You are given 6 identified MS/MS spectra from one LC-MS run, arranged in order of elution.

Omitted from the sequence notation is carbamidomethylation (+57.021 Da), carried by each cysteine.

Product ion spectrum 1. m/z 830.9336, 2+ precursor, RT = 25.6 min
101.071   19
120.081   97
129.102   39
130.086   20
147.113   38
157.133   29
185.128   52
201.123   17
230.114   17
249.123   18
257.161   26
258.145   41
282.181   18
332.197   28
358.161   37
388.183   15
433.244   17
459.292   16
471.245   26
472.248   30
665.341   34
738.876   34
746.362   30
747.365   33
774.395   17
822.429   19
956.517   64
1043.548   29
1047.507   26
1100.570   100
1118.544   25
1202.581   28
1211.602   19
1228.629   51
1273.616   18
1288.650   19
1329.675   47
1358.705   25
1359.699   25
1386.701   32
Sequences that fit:
1) LAFTQGSPERDALQK | 99%
Modified residues: none
Mass error: -3.2 ppm
Interpreted peaks:
m/z 1100.570: y10
m/z 120.081: immonium F
m/z 956.517: y8
m/z 185.128: b2
m/z 1228.629: y11
m/z 1329.675: y12
m/z 258.145: y2-NH3
m/z 129.102: y1-H2O
m/z 147.113: y1
m/z 738.876: y13++
m/z 665.341: y12++
m/z 1386.701: b13
m/z 157.133: a2
m/z 1043.548: y9
m/z 1202.581: b11
m/z 332.197: b3
m/z 257.161: y2-H2O
m/z 1359.699: a13 iso1
m/z 1358.705: a13
m/z 130.086: y1-NH3
m/z 1211.602: y11-NH3
m/z 101.071: immonium Q
m/z 822.429: parent-NH3++
m/z 249.123: internal FT
m/z 1273.616: b12
m/z 433.244: b4
m/z 230.114: internal TQ
m/z 774.395: y14++
m/z 459.292: y4

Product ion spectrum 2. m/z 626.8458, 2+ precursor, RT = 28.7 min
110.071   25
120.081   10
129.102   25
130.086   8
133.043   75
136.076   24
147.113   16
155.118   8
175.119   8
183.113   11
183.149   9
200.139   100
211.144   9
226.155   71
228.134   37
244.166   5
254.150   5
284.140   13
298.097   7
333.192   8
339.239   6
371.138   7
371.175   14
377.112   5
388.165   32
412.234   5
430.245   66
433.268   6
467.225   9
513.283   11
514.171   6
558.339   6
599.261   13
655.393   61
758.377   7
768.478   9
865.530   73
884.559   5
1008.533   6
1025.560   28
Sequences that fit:
1) NLCPLPKPWK | 99%
Modified residues: only the fixed ones
Mass error: -2.2 ppm
Interpreted peaks:
m/z 200.139: a2
m/z 133.043: immonium C(cam)
m/z 865.530: y7
m/z 226.155: internal PK
m/z 430.245: y3
m/z 655.393: y5
m/z 228.134: b2
m/z 388.165: b3
m/z 1025.560: y8
m/z 129.102: y1-H2O
m/z 147.113: y1
m/z 371.175: internal LCP
m/z 284.140: internal PW
m/z 513.283: y8++
m/z 768.478: y6
m/z 183.149: internal PL-CO
m/z 211.144: internal PL
m/z 130.086: y1-NH3
m/z 333.192: y2
m/z 371.138: b3-NH3
m/z 339.239: internal LPK
m/z 1008.533: y8-NH3
m/z 558.339: y4
m/z 433.268: y7++
m/z 412.234: y3-H2O

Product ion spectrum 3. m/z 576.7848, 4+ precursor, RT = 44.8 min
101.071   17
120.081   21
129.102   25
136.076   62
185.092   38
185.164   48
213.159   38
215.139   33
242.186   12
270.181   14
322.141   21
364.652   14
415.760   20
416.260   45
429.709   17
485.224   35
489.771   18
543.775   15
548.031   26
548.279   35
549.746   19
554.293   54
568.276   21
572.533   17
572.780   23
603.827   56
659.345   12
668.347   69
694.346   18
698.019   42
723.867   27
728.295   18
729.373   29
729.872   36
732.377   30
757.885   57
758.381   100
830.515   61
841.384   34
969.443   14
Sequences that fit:
1) DPGGHYTLQEVEEGLAQHKPV | 90%
Modified residues: none
Mass error: -3.5 ppm
Interpreted peaks:
m/z 668.347: y12++
m/z 136.076: immonium Y
m/z 603.827: y11++
m/z 554.293: y10++
m/z 698.019: y19+++
m/z 185.092: a2
m/z 548.279: y20++++ iso1
m/z 485.224: b9++
m/z 841.384: b8
m/z 215.139: y2
m/z 732.377: y13++
m/z 723.867: y13-NH3++
m/z 548.031: y20++++
m/z 572.780: parent-NH3++++ iso1
m/z 549.746: b10++
m/z 728.295: b7
m/z 489.771: y9++
m/z 572.533: parent-NH3++++
m/z 101.071: immonium Q
m/z 364.652: b7++
m/z 969.443: b9
m/z 659.345: y12-H2O++

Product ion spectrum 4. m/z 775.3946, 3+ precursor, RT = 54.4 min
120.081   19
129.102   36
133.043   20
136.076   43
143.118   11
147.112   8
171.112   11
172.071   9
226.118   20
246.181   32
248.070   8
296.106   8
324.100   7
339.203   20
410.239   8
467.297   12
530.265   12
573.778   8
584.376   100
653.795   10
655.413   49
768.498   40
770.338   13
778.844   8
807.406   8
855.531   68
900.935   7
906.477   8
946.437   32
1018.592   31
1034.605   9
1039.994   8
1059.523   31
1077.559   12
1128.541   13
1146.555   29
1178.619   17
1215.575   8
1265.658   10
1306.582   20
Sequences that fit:
1) GNDQVRFELSCYSLAPQIKV | 99%
Modified residues: only the fixed ones
Mass error: -0.5 ppm
Interpreted peaks:
m/z 584.376: y5
m/z 855.531: y8
m/z 655.413: y6
m/z 136.076: immonium Y
m/z 768.498: y7
m/z 946.437: b8
m/z 246.181: y2
m/z 1059.523: b9
m/z 1018.592: y9
m/z 1146.555: b10
m/z 133.043: immonium C(cam)
m/z 226.118: internal PQ
m/z 1306.582: b11
m/z 339.203: internal PQI
m/z 120.081: immonium F
m/z 1178.619: y10
m/z 1128.541: b10-H2O
m/z 467.297: internal PQIK
m/z 530.265: b9++
m/z 653.795: b11++
m/z 1265.658: y11
m/z 172.071: b2
m/z 1039.994: b18++
m/z 778.844: b13++
m/z 248.070: internal SC
m/z 410.239: internal LAPQ
m/z 296.106: internal CY-CO
m/z 573.778: b10++
m/z 324.100: internal CY

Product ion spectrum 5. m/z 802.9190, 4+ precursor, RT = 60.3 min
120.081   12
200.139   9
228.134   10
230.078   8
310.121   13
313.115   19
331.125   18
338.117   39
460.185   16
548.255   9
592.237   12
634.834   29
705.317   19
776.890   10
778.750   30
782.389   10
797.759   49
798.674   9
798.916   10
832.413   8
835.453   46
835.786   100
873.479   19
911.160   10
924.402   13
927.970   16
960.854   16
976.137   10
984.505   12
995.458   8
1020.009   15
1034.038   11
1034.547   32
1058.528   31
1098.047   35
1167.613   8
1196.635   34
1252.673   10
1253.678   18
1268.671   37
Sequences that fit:
1) [Carbamyl]-DATFNIIGPGIVLSNPDRPCHQIDLFKK | 90%
Modified residues: carbamylation on the N-terminus
Mass error: -0.9 ppm
Interpreted peaks:
m/z 835.786: y22+++ iso1
m/z 797.759: y21+++
m/z 835.453: y22+++
m/z 778.750: y20+++
m/z 634.834: y10-NH3++
m/z 313.115: b3-H2O
m/z 705.317: b6
m/z 331.125: b3
m/z 460.185: b4-H2O
m/z 927.970: y15++
m/z 984.505: y16++
m/z 592.237: b5
m/z 120.081: immonium F
m/z 1034.038: y17++
m/z 228.134: internal NI
m/z 1252.673: y22++
m/z 911.160: y24+++
m/z 200.139: internal NI-CO
m/z 798.674: parent-NH3++++
m/z 1167.613: y20++
m/z 230.078: b2

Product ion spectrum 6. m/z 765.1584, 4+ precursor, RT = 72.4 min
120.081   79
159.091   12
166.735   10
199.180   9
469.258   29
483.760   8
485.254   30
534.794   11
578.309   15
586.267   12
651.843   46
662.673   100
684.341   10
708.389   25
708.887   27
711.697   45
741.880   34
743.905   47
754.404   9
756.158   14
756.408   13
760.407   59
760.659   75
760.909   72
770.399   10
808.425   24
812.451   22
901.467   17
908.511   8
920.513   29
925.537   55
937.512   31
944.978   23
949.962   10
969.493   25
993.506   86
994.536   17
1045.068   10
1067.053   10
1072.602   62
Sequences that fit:
1) VNLKDELLFPSWEALFSGSEGPLKPGAR | 90%
Modified residues: none
Mass error: +2.4 ppm
Interpreted peaks:
m/z 662.673: y19+++
m/z 993.506: y19++
m/z 120.081: immonium F
m/z 760.659: parent-H2O++++
m/z 760.909: parent-H2O++++ iso1
m/z 1072.602: b9
m/z 925.537: b8
m/z 743.905: y15++
m/z 651.843: y13++
m/z 711.697: y20+++
m/z 708.887: y14++ iso1
m/z 708.389: y14++
m/z 808.425: y16++
m/z 944.978: y18++
m/z 812.451: b7
m/z 901.467: y17++
m/z 994.536: y10-NH3
m/z 578.309: y12++
m/z 159.091: immonium W
m/z 534.794: y11++
m/z 908.511: b8-NH3

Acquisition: This sample is of Homo sapiens origin. Sample details: clinical group: histologically normal; time: adult; material: liver; extract: SDS-PAGE gel protein fractionation; method: gel fractionation, LTQ Orbitrap Velos; fraction: 01. Fragmentation was carried out by HCD.